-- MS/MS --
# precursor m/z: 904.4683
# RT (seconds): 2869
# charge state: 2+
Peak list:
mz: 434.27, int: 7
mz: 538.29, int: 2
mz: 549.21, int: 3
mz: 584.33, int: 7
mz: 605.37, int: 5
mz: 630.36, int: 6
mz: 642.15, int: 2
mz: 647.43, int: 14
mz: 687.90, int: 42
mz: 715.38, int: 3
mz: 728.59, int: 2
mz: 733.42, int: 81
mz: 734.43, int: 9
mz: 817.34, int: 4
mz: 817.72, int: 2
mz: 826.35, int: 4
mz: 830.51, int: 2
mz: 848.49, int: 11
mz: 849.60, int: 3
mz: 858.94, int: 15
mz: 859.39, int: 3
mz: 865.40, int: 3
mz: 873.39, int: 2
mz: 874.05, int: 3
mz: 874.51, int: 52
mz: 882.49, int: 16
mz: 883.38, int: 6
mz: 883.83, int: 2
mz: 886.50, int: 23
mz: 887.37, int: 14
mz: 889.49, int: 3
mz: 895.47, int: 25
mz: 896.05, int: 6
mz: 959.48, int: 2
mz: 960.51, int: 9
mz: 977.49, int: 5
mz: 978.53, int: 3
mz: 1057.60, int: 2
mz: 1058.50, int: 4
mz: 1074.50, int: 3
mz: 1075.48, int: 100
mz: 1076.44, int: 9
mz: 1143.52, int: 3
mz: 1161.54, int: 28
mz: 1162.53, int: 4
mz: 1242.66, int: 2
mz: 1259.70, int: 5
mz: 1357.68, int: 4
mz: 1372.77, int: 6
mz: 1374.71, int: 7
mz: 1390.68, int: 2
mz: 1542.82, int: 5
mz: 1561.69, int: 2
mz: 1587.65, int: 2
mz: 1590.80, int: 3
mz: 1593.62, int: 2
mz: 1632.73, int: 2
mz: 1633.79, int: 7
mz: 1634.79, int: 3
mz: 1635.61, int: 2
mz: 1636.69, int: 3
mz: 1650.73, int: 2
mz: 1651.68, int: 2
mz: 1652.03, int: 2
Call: (+304.21)-EGRPSEDAILTC(+57.02)R
Conf.: very strong, 99%
Calculated mass: 1806.9219 Da
Precursor mass error: +0.1 ppm
Organism: Streptomyces formicae
Order not fixed by the main ion series: G2-R3, P4-S5, A8-I9, T11-C12
Marked peaks: 1075.48 = b7; 733.42 = y6; 687.90 = y12^2+; 1161.54 = y10; 895.47 = precursor-H2O^2+; 647.43 = b3; 848.49 = y7; 1076.44 = b7 M+1; 734.43 = y6 M+1; 960.51 = b6; 1633.79 = b12; 1374.71 = y12; 434.27 = b1; 1372.77 = b10; 630.36 = b3-NH3; 1259.70 = b9; 977.49 = y8; 1357.68 = y12-NH3; 1162.53 = y10 M+1; 1058.50 = b7-NH3; 549.21 = y4; 1634.79 = b12 M+1; 715.38 = y6-H2O; 1143.52 = y10-H2O; 978.53 = y8 M+1; 849.60 = y7 M+1; 830.51 = y7-H2O; 1057.60 = b7-H2O; 1242.66 = b9-NH3; 959.48 = y8-H2O

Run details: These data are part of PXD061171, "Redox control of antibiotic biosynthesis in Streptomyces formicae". The biological source of the sample is Streptomyces formicae. The sample: material: whole-cell biomass; medium: SFM agar; time: 5 days growth. enzyme=trypsin. Run on Orbitrap Eclipse, fragmented with CID. Fragment tolerance: 0.5 m/z.